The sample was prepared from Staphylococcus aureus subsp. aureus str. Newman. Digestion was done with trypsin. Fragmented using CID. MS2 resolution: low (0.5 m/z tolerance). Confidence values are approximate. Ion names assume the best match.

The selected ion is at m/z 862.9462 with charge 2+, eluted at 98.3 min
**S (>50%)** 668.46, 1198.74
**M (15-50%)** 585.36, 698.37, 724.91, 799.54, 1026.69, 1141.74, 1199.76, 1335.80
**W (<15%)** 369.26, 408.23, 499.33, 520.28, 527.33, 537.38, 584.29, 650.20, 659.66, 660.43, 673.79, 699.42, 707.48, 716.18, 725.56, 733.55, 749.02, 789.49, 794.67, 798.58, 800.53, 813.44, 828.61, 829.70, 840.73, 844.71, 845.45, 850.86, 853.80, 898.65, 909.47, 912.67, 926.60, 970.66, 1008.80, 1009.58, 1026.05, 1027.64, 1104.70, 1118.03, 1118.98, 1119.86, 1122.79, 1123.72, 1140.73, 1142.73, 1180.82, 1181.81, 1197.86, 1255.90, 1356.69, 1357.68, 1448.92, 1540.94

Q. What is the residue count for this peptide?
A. Residue count: 15.

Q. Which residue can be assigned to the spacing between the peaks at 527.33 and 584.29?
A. The spacing of 56.96 matches glycine (G), whose residue mass is 57.02.

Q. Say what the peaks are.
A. 369.26 y3 +AIR[Label:13C(6)15N(4)]; 585.36 y5 +TD; 698.37 y6 +I; 799.54 y7 +T; 912.67 y8 +L; 1026.69 y9 +N; 1141.74 y10 +D; 1198.74 y11 +G; 1335.80 y12 +H; 668.46 y12 2+; 1448.92 y13 +I; 724.91 y13 2+; 789.49 y14 2+ +E; 527.33 b4; 584.29 b5 +G; 699.42 b6 +D; 813.44 b7 +N; 926.60 b8 +L; 1140.73 b10 +TI; 1356.69 b12 +TD; 1540.94 b14 +AI; 1008.80 y9-H2O; 1180.82 y11-H2O; 659.66 y12-H2O 2+; 716.18 y13-H2O 2+; 909.47 b8-NH3; 1122.79 b10-H2O; 499.33 a4; 853.80 parent-H2O 2+; 800.53 y7 13C; 1142.73 y10 13C; 1199.76 y11 13C; 1357.68 b12 13C

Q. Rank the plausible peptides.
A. FEIHGDNLTITDAIR[Label:13C(6)15N(4)]
Probability correct: 0.99
Next best: none found

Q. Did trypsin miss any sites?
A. Zero missed sites.

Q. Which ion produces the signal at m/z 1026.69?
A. The peak at m/z 1026.69 comes from y9, that is, the last 9 residues (NLTITDAIR), charge 1+.